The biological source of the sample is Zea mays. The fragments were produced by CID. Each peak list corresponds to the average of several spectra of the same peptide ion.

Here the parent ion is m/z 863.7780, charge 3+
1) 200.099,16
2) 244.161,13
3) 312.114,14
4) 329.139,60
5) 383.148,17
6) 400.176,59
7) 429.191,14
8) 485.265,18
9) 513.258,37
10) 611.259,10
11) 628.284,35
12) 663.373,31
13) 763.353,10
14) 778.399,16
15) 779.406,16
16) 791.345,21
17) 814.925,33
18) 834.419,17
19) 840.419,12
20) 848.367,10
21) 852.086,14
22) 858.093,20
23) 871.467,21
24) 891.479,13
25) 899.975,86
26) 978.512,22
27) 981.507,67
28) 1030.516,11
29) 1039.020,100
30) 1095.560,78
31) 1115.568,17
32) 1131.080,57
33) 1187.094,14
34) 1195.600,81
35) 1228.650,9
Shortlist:
  AQEALDYGLADTILHSLDGSFKPK | 0.99
Mods: none
Intensity explained: 95%
Cleavages seen: 16 of 23
Order not fixed by the main ion series: A1-Q2, D11-I13, G19-K22, P23-K24
Fragment assignments: y19++ at 1039.020, y17++ at 899.975, y22++ at 1195.600, y20++ at 1095.560, y18++ at 981.507, b3 at 329.139, b4 at 400.176, y21++ at 1131.080, b5 at 513.258, b6 at 628.284, y15++ at 814.925, y6 at 663.373, y9 at 978.512, y16++ at 871.467, b7 at 791.345, precursor-NH3+++ at 858.093, a5 at 485.265, b4-NH3 at 383.148, y10 at 1115.568, y14++ at 779.406, b2 at 200.099, y7 at 778.399, b3-NH3 at 312.114, y22-NH3++ at 1187.094, int. EALD at 429.191, y8 at 891.479, y2 at 244.161, b6-NH3 at 611.259, a7 at 763.353, b8 at 848.367, y11 at 1228.650